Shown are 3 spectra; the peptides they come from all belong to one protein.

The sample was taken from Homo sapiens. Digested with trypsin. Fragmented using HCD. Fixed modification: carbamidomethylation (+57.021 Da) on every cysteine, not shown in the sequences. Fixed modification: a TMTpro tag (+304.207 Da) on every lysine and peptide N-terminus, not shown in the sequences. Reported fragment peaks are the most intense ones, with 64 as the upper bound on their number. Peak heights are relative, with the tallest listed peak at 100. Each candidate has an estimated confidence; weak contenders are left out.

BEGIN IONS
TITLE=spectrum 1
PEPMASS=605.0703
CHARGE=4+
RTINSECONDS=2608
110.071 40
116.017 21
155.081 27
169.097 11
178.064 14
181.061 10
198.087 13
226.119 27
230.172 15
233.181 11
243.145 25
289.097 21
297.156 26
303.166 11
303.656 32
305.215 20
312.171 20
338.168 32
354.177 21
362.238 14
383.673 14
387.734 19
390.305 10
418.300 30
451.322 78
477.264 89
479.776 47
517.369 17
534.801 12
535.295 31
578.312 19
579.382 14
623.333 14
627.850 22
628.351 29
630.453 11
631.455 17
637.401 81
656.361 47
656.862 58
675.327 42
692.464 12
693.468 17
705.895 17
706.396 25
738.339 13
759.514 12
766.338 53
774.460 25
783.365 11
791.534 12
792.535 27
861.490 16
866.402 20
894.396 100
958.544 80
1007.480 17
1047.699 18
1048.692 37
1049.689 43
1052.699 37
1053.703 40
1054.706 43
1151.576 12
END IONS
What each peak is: 451.32 y1, 637.40 y2, 774.46 y3, 387.73 y3^2, 861.49 y4, 958.54 y5, 479.78 y5^2, 627.85 y8^2, 656.36 y9^2, 705.90 y10^2, 362.24 b1, 477.26 b2, 766.34 b4, 894.40 b5, 1007.48 b6, 534.80 y6-H2O^2, 535.30 y6-NH3^2, 578.31 a3, 738.34 a4, 866.40 a5, 155.08 int(GP), 169.10 int(PA), 226.12 int(QP), 289.10 int(CQ), 297.16 int(PAQ), 354.18 int(GPAQ), 110.07 immonium H, 305.22 tag ion, 628.35 y8^2 iso1, 656.86 y9^2 iso1, 706.40 y10^2 iso1
ID: GDECQLVGPAQPSHWK - 99%

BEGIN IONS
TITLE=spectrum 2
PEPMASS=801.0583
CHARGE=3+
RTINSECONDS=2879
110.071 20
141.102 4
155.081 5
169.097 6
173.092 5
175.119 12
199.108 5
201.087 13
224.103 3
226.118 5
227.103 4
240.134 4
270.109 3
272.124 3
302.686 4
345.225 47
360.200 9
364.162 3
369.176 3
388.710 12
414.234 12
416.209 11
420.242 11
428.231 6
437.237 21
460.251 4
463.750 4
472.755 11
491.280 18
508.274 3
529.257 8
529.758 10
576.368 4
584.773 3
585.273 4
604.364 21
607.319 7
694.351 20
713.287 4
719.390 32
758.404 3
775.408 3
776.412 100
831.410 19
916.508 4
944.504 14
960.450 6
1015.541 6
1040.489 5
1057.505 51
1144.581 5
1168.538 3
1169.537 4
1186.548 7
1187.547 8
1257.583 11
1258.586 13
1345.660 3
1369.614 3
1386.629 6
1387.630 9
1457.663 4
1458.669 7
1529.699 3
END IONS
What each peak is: 175.12 y1, 345.23 y3, 460.25 y4, 607.32 y5, 694.35 y6, 831.41 y7, 416.21 y7^2, 960.45 y8, 1057.51 y9, 529.26 y9^2, 1186.55 y10, 1257.58 y11, 1386.63 y12, 1457.66 y13, 420.24 b1, 491.28 b2, 604.36 b3, 719.39 b4, 776.41 b5, 944.50 b7, 1015.54 b8, 1144.58 b9, 1040.49 y9-NH3, 1168.54 y10-H2O, 584.77 y10-H2O^2, 1369.61 y12-NH3, 758.40 b5-H2O, 576.37 a3, 916.51 a7, 141.10 int(PA-CO), 155.08 int(GP), 169.10 int(PA), 173.09 int(AE-CO), 199.11 int(EP-CO), 201.09 int(AE), 226.12 int(GPA), 227.10 int(EP), 240.13 int(PAA), 270.11 int(DGP), 272.12 int(AAE), 364.16 int(PEH), 369.18 int(PAAE), 713.29 int(PEHSFD), 110.07 immonium H, 529.76 y9^2 iso1, 585.27 y10-H2O^2 iso1, 1169.54 y10-H2O iso1, 1187.55 y10 iso1, 1258.59 y11 iso1, 1387.63 y12 iso1, 1458.67 y13 iso1
ID: DALDGPAAEAEPEHSFDGLR - 99%

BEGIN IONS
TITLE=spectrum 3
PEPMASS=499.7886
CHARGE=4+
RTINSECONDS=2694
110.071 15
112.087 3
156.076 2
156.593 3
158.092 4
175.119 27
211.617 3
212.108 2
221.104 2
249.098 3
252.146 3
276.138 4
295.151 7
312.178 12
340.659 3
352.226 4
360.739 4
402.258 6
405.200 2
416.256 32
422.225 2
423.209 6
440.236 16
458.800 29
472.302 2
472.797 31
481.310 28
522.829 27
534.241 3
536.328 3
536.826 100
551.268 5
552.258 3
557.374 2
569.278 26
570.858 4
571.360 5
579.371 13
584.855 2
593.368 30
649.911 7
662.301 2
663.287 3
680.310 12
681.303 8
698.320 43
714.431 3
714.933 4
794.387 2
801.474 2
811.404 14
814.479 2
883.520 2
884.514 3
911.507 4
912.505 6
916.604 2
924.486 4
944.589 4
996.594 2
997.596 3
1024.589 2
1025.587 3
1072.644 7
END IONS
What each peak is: 175.12 y1, 312.18 y2, 156.59 y2^2, 440.24 y3, 569.28 y4, 698.32 y5, 811.40 y6, 924.49 y7, 352.23 b3^2, 416.26 b4^2, 944.59 b5, 472.80 b5^2, 1072.64 b6, 536.83 b6^2, 593.37 b7^2, 649.91 b8^2, 714.43 b9^2, 911.51 b12^2, 158.09 y1-NH3, 295.15 y2-NH3, 422.23 y3-H2O, 423.21 y3-NH3, 212.11 y3-NH3^2, 551.27 y4-H2O, 552.26 y4-NH3, 276.14 y4-H2O^2, 680.31 y5-H2O, 681.30 y5-NH3, 340.66 y5-H2O^2, 794.39 y6-NH3, 557.37 b2-NH3, 814.48 b4-NH3, 584.86 b7-NH3^2, 110.07 immonium H, 112.09 immonium R-NH3, 714.93 b9^2 iso1
ID: LREQLQLLEEQHR - 99%

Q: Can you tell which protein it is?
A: Plectin (PLEC, Q15149).